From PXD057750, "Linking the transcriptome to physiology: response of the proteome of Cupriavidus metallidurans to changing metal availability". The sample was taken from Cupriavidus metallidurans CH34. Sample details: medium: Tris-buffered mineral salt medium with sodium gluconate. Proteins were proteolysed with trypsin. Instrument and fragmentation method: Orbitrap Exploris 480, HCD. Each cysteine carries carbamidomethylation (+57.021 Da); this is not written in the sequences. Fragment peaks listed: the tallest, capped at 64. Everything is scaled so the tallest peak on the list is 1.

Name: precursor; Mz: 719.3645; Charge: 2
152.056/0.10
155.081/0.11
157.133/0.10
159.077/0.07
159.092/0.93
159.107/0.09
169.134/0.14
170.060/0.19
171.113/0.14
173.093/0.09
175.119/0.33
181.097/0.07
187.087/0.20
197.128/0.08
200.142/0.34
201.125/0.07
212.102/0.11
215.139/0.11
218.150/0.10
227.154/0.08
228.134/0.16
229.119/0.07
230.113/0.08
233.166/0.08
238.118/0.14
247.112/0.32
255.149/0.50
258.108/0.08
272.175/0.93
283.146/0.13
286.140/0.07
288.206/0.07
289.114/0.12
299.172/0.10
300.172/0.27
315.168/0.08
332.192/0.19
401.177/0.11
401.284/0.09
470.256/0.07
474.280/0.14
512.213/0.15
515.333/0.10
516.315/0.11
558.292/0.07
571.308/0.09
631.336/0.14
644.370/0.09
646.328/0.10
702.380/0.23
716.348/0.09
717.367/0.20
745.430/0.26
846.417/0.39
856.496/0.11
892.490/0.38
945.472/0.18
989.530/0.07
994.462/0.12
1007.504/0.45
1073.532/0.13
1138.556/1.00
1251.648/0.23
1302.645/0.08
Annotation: 175.12: y1 +R; 288.21: y2 +I; 401.28: y3 +L; 515.33: y4 +N; 644.37: y5 +E; 745.43: y6 +T; 892.49: y7 +F; 1007.50: y8 +D; 1138.56: y9 +M; 1251.65: y10 +L; 300.17: b2 +WL; 272.18: a2; 228.13: int NL; 159.09: imm W
Peptide call: WLMDFTENLIR
Confidence: 0.99
Elemental formula: C66H100N16O18S
Monoisotopic mass: 1436.7122 Da
Explained intensity: 44%
Bonds covered: 10 of 10
Organism: Cupriavidus metallidurans